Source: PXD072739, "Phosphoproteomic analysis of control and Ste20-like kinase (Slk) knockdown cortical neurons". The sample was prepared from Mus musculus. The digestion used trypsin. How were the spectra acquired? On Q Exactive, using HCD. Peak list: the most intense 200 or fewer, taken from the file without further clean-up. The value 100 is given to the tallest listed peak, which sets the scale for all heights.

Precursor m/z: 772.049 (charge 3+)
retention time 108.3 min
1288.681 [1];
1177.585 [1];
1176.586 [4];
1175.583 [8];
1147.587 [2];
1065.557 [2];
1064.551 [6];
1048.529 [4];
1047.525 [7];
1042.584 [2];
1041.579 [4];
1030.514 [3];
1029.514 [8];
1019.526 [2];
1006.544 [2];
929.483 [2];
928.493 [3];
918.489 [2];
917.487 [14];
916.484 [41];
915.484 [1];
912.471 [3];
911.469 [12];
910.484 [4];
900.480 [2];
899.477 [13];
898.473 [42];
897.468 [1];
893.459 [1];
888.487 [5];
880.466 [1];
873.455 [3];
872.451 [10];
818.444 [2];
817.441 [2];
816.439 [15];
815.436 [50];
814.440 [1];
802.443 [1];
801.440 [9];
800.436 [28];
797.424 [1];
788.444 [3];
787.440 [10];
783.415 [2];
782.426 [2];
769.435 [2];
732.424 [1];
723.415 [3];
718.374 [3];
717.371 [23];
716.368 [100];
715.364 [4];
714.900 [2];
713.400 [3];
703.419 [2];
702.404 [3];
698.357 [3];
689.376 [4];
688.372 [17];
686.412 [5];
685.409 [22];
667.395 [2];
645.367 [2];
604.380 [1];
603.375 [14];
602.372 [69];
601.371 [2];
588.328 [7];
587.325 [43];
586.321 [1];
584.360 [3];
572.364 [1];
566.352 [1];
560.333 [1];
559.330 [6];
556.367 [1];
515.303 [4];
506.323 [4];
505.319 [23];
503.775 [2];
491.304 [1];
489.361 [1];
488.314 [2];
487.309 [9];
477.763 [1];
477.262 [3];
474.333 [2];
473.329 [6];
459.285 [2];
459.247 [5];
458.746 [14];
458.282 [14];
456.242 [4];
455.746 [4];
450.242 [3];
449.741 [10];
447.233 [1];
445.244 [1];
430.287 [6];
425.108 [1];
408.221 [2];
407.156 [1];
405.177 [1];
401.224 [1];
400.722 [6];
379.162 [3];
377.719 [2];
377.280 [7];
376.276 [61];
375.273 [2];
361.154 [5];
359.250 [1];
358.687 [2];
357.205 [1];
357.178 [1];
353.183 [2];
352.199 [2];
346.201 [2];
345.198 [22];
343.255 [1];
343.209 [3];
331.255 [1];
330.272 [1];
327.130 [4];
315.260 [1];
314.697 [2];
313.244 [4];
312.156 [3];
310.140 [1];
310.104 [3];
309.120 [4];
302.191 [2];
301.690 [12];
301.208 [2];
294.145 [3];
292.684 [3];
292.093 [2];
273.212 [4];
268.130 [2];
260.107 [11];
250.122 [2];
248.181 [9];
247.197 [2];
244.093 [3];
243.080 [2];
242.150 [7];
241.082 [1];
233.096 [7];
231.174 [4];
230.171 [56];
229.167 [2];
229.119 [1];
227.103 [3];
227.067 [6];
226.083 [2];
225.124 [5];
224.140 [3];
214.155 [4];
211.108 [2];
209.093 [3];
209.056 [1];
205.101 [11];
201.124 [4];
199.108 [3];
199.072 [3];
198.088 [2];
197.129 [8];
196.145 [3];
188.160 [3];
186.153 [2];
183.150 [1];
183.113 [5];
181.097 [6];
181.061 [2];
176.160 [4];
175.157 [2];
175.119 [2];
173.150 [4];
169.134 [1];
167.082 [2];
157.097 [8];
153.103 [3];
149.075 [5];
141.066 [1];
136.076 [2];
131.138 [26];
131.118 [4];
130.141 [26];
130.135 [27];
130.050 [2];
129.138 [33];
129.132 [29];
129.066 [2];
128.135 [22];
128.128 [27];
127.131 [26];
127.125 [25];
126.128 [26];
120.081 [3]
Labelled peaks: 716.368 = b4; 602.372 = y3; 376.276 = y1; 230.171 = whole tag; 815.436 = b5; 587.325 = b3; 898.473 = b6-18; 916.484 = b6; 129.138 = reporter ion; 129.132 = reporter ion; 800.436 = y5-98; 128.128 = reporter ion; 130.135 = reporter ion; 131.138 = reporter ion; 127.131 = reporter ion; 130.141 = reporter ion; 126.128 = reporter ion; 127.125 = reporter ion; 717.371 = b4 13C; 505.319 = y2; 345.198 = b1; 685.409 = y4-98; 128.135 = reporter ion; 688.372 = a4; 816.439 = b5 13C; 458.282 = b2; 603.375 = y3 13C; 917.487 = b6 13C; 899.477 = b6-18 13C; 301.690 = y3^2; 205.101 = int TM-28; 260.107 = int MQ; 787.440 = a5; 487.309 = y2-18; 801.440 = y5-98 13C; 1175.583 = b8; 1029.514 = b7-18; 588.328 = b3 13C; 233.096 = int TM; 1047.525 = b7; 242.150 = int QL; 377.280 = y1 13C; 400.722 = y5-98^2; 559.330 = a3; 430.287 = a2; 183.113 = int VT-18; 686.412 = y4-98 13C; 361.154 = int TMQ; 888.487 = a6; 214.155 = int QL-28; 1041.579 = y7-98; 201.124 = int VT; 1176.586 = b8 13C; 231.174 = whole tag 13C; 1048.529 = b7 13C; 506.323 = y2 13C; 689.376 = a4 13C; 343.209 = y4-98^2; 244.093 = int QD; 718.374 = b4 13C2; 698.357 = b4-18; 584.360 = y3-18; 199.108 = int PE-28; 227.103 = int PE; 928.493 = y6-98; 292.684 = y3-18^2; 788.444 = a5 13C; 209.093 = int PE-18; 1030.514 = b7-18 13C; 302.191 = y3^2 13C; 1147.587 = a8; 900.480 = b6-18 13C2; 459.285 = b2 13C; 346.201 = b1 13C; 1042.584 = y7-98 13C; 1019.526 = a7; 817.441 = b5 13C2; 918.489 = b6 13C2; 488.314 = y2-18 13C; 211.108 = int EV-18; 604.380 = y3 13C2; 797.424 = b5-18; 359.250 = y1-17; 1177.585 = b8 13C2; 357.178 = int LQD; 401.224 = y5-98^2 13C; 560.333 = a3 13C; 425.108 = int QDT[Phospho]; 802.443 = y5-98 13C2; 229.119 = int EV
Ranking:
1. [TMT6plex]-DLEEVTMQLQDT[Phospho]PEK[TMT6plex] [0.99]
Matched intensity: 79%
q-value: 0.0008
Neutral mass: 2313.125 Da
Residues the ladder does not order: L9-T12